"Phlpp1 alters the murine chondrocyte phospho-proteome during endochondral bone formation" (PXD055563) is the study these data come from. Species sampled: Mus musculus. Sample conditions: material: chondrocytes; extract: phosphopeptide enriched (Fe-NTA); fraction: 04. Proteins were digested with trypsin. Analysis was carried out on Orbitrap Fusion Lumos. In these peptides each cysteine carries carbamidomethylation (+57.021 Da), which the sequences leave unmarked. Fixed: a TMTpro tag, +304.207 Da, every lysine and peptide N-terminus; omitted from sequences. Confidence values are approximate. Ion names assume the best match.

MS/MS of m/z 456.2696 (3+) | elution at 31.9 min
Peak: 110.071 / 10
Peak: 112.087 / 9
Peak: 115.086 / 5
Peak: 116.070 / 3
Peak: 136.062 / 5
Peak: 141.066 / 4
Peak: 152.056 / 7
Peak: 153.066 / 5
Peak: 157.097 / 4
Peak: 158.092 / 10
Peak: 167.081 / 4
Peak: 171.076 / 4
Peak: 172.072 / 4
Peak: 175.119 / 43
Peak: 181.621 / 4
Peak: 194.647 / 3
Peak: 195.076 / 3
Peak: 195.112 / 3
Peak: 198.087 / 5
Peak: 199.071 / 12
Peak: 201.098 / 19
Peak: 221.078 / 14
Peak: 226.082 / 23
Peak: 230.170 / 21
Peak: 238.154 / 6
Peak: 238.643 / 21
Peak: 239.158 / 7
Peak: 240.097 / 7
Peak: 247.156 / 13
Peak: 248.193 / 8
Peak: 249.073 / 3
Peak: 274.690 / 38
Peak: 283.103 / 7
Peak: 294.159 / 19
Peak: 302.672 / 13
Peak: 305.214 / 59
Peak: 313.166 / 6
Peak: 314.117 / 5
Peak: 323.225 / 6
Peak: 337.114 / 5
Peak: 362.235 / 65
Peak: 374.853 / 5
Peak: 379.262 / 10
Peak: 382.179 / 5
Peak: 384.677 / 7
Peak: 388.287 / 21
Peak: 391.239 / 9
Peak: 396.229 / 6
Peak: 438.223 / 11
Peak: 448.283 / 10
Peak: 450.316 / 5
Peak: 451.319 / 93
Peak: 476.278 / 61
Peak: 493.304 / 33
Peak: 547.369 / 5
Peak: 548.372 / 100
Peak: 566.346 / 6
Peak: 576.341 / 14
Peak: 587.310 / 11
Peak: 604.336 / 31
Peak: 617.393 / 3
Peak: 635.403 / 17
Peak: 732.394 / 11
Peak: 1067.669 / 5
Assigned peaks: 451.32 (y1) | 548.37 (y2) | 274.69 (y2(2+)) | 635.40 (y3) | 362.24 (b1) | 476.28 (b2) | 604.34 (b3) | 732.39 (b4) | 617.39 (y3-18) | 587.31 (b3-17) | 448.28 (a2) | 576.34 (a3) | 305.21 (intact tag)
Best candidate: GNQQSPK - 0.99
Formula: C46[13C]14H101N13[15N]4O18; Matched intensity: 52%; Bonds covered: 6 of 6; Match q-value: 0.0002; From protein: Fibronectin (Fn1, P11276); Protein positions: 1070-1076; Organism: Mus musculus; Residues the ladder does not order: none